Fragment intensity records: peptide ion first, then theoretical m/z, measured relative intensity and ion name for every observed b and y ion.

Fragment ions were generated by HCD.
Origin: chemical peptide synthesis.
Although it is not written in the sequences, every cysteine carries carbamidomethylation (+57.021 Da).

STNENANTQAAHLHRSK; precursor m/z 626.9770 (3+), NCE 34
189.087/49 = b2
460.265/16 = y8^2+
527.305/44 = y4
574.818/36 = y10^2+
631.839/62 = y11^2+
640.389/38 = y5
667.358/73 = y12^2+
724.379/100 = y13^2+
777.448/53 = y6
788.901/44 = y14^2+
845.922/69 = y15^2+
848.485/31 = y7
919.522/20 = y8
1148.628/15 = y10

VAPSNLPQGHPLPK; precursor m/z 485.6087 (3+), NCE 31
147.113/7 = y1
171.113/25 = b2
227.655/1 = y4^2+
244.166/59 = y2
296.184/2 = y5^2+
324.695/1 = y6^2+
357.250/3 = y3
437.251/52 = y8^2+
454.302/34 = y4
493.793/9 = y9^2+
550.814/7 = y10^2+
591.361/3 = y5
594.330/23 = y11^2+
642.857/18 = y12^2+
648.383/19 = y6
678.375/2 = y13^2+
776.441/8 = y7
873.494/100 = y8
986.578/6 = y9
1100.621/4 = y10
1187.653/4 = y11

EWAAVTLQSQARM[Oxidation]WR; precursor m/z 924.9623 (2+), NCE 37
175.119/84 = y1
316.129/75 = b2
361.198/28 = y2
387.166/100 = b3
458.203/76 = b4
508.234/4 = y3
557.272/16 = b5
658.320/6 = b6
860.441/15 = y14^2+
1341.691/6 = b12

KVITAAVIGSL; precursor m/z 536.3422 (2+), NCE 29
132.102/46 = y1
219.134/51 = y2
228.171/3 = b2
276.155/28 = y3
292.692/1 = b6^2+
341.255/11 = b3
342.226/6 = b7^2+
389.239/19 = y4
398.768/11 = b8^2+
427.279/12 = b9^2+
442.302/4 = b4
470.795/3 = b10^2+
488.308/5 = y5
513.340/9 = b5
559.345/2 = y6
584.377/24 = b6
630.382/1 = y7
683.445/100 = b7
731.430/1 = y8
796.529/48 = b8
853.551/28 = b9
940.583/16 = b10

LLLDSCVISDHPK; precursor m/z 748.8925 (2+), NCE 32
147.113/8 = y1
227.175/100 = b2
244.166/37 = y2
340.259/7 = b3
381.224/25 = y3
455.286/7 = b4
478.237/3 = y8^2+
496.251/8 = y4
521.753/12 = y9^2+
542.318/4 = b5
579.266/9 = y10^2+
583.283/43 = y5
635.808/22 = y11^2+
692.350/9 = y12^2+
696.367/47 = y6
795.436/34 = y7
801.417/5 = b7
955.467/27 = y8
1042.499/53 = y9
1157.526/86 = y10
1253.620/4 = b11
1270.610/75 = y11
1383.694/6 = y12

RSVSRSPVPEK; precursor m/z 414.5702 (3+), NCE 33
147.113/29 = y1
244.140/2 = b2
276.155/6 = y2
293.675/10 = b5^2+
337.191/21 = b6^2+
343.209/3 = b3
373.208/19 = y3
385.717/5 = b7^2+
430.241/2 = b4
435.251/100 = b8^2+
483.778/6 = b9^2+
548.299/48 = b10^2+
569.329/3 = y5
770.427/2 = b7

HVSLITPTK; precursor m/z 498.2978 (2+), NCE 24
147.113/11 = y1
237.135/68 = b2
248.160/3 = y2
324.167/3 = b3
345.213/24 = y3
437.251/4 = b4
446.261/8 = y4
550.335/6 = b5
559.345/4 = y5
651.382/14 = b6
672.429/5 = y6
748.435/2 = b7
759.461/100 = y7
849.483/5 = b8
858.529/26 = y8

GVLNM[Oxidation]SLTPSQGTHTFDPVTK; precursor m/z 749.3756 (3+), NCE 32
147.113/10 = y1
157.097/17 = b2
248.160/41 = y2
270.181/12 = b3
347.229/3 = y3
384.224/4 = b4
444.282/100 = y4
472.745/3 = y8^2+
531.260/4 = b5
551.780/3 = y10^2+
559.309/5 = y5
615.809/2 = y11^2+
618.292/2 = b6
659.325/12 = y12^2+
706.377/6 = y6
707.852/88 = y13^2+
758.376/43 = y14^2+
807.425/10 = y7
814.918/10 = y15^2+
832.423/2 = b8
858.434/19 = y16^2+
901.923/1 = b17^2+
931.951/8 = y17^2+
944.484/10 = y8
988.973/4 = y18^2+
1045.515/3 = y19^2+
1045.531/3 = y9
1050.507/1 = b20^2+
1102.553/11 = y10
1230.611/3 = y11
1317.643/4 = y12
1414.696/25 = y13
1515.744/3 = y14
1628.828/1 = y15
1715.860/1 = y16

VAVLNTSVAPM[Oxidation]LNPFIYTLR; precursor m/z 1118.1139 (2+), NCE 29
171.113/12 = b2
175.119/14 = y1
270.181/32 = b3
288.203/7 = y2
383.265/6 = b4
389.251/11 = y3
552.314/24 = y4
598.356/7 = b6
665.398/6 = y5
685.388/9 = b7
690.871/11 = y11^2+
726.389/5 = y12^2+
784.456/6 = b8
855.493/10 = b9
909.519/34 = y7
1023.562/16 = y8
1380.734/100 = y11
1451.771/53 = y12
1550.840/13 = y13
1637.872/16 = y14

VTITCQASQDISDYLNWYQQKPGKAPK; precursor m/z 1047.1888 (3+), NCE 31
147.113/9 = y1
201.123/51 = b2
244.166/36 = y2
315.203/29 = y3
415.255/29 = b4
597.372/100 = y6
722.888/12 = y12^2+
725.467/32 = y7
961.992/19 = y16^2+
1018.534/12 = y17^2+
1076.047/13 = y18^2+
1140.076/13 = y19^2+
1144.647/26 = y10
1183.592/31 = y20^2+
1219.111/33 = y21^2+
1283.140/16 = y22^2+
1330.727/14 = y11
1363.156/15 = y23^2+
1444.770/15 = y12

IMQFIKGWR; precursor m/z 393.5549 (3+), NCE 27
175.119/6 = y1
245.132/4 = b2
273.661/4 = y4^2+
330.203/3 = y5^2+
361.198/2 = y2
373.190/2 = b3
403.737/16 = y6^2+
418.220/31 = y3
467.767/22 = y7^2+
520.259/2 = b4
533.287/100 = y8^2+
546.315/33 = y4
659.399/25 = y5
806.467/43 = y6
934.526/5 = y7